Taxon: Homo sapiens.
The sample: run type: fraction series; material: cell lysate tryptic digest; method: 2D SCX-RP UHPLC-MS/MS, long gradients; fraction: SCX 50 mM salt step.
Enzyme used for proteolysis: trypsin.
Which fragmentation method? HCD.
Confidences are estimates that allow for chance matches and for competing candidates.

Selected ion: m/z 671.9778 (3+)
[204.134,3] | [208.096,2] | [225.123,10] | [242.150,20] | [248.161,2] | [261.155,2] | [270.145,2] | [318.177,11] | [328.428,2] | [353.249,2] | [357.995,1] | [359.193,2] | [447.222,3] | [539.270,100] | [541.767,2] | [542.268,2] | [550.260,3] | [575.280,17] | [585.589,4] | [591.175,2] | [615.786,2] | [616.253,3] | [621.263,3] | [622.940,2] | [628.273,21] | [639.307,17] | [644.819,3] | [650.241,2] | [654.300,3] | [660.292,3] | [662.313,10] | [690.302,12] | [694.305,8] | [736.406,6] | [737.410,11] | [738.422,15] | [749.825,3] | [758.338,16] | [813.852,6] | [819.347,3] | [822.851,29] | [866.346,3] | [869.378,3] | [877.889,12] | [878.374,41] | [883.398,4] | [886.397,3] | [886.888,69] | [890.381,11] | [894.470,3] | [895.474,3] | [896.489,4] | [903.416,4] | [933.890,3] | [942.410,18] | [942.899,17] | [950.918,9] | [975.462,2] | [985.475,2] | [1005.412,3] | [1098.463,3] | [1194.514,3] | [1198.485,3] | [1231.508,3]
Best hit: LQQQ[+0.9840]QRPEDAEDGAEGGGK, moderate, 80%; LQQ[+0.9840]QQRPEDAEDGAEGGGK, very weak, 10%; LQQQQ[+0.9840]RPEDAEDGAEGGGK, very weak, 5%
Source protein: RNA cytosine C(5)-methyltransferase NSUN2 (NSUN2, Q08J23)
Protein positions: 10-28
Species: Homo sapiens
Precursor neutral mass: 2012.912 Da
Peak labels (first sequence):
[204.134,3] "y2+" | [208.096,2] "?" | [225.123,10] "b2-NH3+" | [242.150,20] "b2+" | [248.161,2] "?" | [261.155,2] "y3+" | [270.145,2] "?" | [318.177,11] "y4+" | [328.428,2] "?" | [353.249,2] "?" | [357.995,1] "?" | [359.193,2] "?" | [447.222,3] "y5+" | [539.270,100] "?" | [541.767,2] "?" | [542.268,2] "int. QQ[+0.9840]QR" | [550.260,3] "?" | [575.280,17] "y7+" | [585.589,4] "?" | [591.175,2] "?" | [615.786,2] "?" | [616.253,3] "y13++" | [621.263,3] "?" | [622.940,2] "?" | [628.273,21] "?" | [639.307,17] "?" | [644.819,3] "?" | [650.241,2] "?" | [654.300,3] "b11-NH3++" | [660.292,3] "?" | [662.313,10] "?" | [690.302,12] "y8+" | [694.305,8] "y14++" | [736.406,6] "?" | [737.410,11] "?" | [738.422,15] "?" | [749.825,3] "y15-NH3++" | [758.338,16] "y15++" | [813.852,6] "y16-H2O++" | [819.347,3] "y9+" | [822.851,29] "y16++" | [866.346,3] "?" | [869.378,3] "?" | [877.889,12] "y17-H2O++" | [878.374,41] "y17-NH3++" | [883.398,4] "?" | [886.397,3] "?" | [886.888,69] "y17++" | [890.381,11] "y10+" | [894.470,3] "?" | [895.474,3] "?" | [896.489,4] "?" | [903.416,4] "?" | [933.890,3] "?" | [942.410,18] "y18-NH3++" | [942.899,17] "?" | [950.918,9] "y18++" | [975.462,2] "?" | [985.475,2] "?" | [1005.412,3] "y11+" | [1098.463,3] "?" | [1194.514,3] "?" | [1198.485,3] "?" | [1231.508,3] "y13+"